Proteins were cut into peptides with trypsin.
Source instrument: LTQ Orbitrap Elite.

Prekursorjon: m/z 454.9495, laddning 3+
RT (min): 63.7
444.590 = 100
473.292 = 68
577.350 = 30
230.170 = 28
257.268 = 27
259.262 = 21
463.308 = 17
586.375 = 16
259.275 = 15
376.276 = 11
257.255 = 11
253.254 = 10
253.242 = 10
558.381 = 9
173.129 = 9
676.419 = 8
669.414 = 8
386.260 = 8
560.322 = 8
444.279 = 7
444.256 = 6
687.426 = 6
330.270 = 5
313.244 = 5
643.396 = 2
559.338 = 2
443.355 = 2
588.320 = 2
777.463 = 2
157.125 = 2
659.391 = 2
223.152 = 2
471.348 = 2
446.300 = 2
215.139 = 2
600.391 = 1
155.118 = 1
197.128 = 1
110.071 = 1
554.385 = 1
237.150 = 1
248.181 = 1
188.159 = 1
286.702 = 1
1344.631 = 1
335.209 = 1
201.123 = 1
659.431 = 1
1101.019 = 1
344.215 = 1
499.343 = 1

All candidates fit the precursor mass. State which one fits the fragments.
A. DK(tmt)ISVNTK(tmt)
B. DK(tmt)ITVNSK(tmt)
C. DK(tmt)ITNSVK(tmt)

The answer is B, DK(tmt)ITVNSK(tmt). b and y ions matched in the spectrum: 5 for A, 10 for B and 8 for C.

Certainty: very high, 99%
Labelled peaks: {"473.292": "b2", "577.350": "y3", "230.170": "intact tag", "463.308": "y2", "586.375": "b3", "376.276": "y1", "558.381": "a3", "676.419": "y4", "669.414": "b4-H2O", "560.322": "y3-NH3", "687.426": "b4", "559.338": "y3-H2O", "777.463": "y5", "659.391": "y4-NH3", "223.152": "y2-H2O 2+", "237.150": "b2 2+", "335.209": "b4-H2O 2+", "659.431": "a4", "344.215": "b4 2+"}